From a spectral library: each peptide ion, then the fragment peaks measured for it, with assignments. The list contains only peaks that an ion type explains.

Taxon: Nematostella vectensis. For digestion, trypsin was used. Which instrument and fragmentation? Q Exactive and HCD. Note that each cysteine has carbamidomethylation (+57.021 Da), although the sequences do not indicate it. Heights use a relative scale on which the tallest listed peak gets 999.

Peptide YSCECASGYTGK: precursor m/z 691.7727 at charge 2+
129.102	205	y1-H2O
130.087	52	y1-NH3
133.043	391	imm. C(cam)
136.076	999	imm. Y
147.113	118	y1
186.124	50	y2-H2O
204.134	222	y2
223.108	318	a2
248.070	93	int SC
251.102	140	b2
262.086	124	int CE-CO
290.081	175	int CE
305.182	288	y3
377.111	55	int SCE
393.121	196	b3-H2O
411.134	52	b3
450.111	77	int CEC
468.244	69	y4
525.267	166	y5
557.719	60	y10-H2O²⁺
566.725	100	y10²⁺
612.299	263	y6
683.336	294	y7
843.365	406	y8
972.407	261	y9
1132.435	151	y10
1219.471	102	y11
ID confidence: 0.99

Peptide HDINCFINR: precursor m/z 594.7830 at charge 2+
86.097	295	imm. L/I
110.072	999	imm. H
120.081	150	imm. F
175.120	104	y1
253.093	392	b2
348.166	78	b3-H2O
586.273	66	p-NH3²⁺
823.388	119	y6
936.470	156	y7
1051.496	188	y8
ID confidence: 0.99

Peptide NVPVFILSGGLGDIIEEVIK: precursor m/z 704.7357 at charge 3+
147.113	112	y1
169.133	154	int VP-CO
186.124	999	a2
197.128	238	int VP
201.124	106	int LS
202.082	111	int SGG
214.118	261	b2
233.165	66	int FI-CO
260.197	109	y2
261.159	48	int FI
344.197	469	int PVF
372.179	57	int IEE
457.282	335	int PVFI
488.308	122	y4
557.313	55	b5
570.365	181	int PVFIL
617.350	319	y5
670.392	145	b6
730.434	574	y6
843.519	139	y7
958.543	150	y8
984.549	45	b10
1015.563	515	y9
1185.665	53	y11
1242.695	158	y12
1329.734	187	y13
ID confidence: 0.99

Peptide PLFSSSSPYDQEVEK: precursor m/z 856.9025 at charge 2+
120.081	254	imm. F
129.102	398	y1-H2O
130.086	109	y1-NH3
136.076	87	imm. Y
147.113	92	y1
183.149	999	a2
211.144	830	b2
258.146	118	y2-H2O
358.213	177	b3
445.243	88	b4
632.323	155	y5
747.350	94	y6
1007.470	449	y8
1181.537	157	y10
1268.567	142	y11
1355.600	168	y12
1356.598	185	y12 13C
1502.660	220	y13
ID confidence: 0.99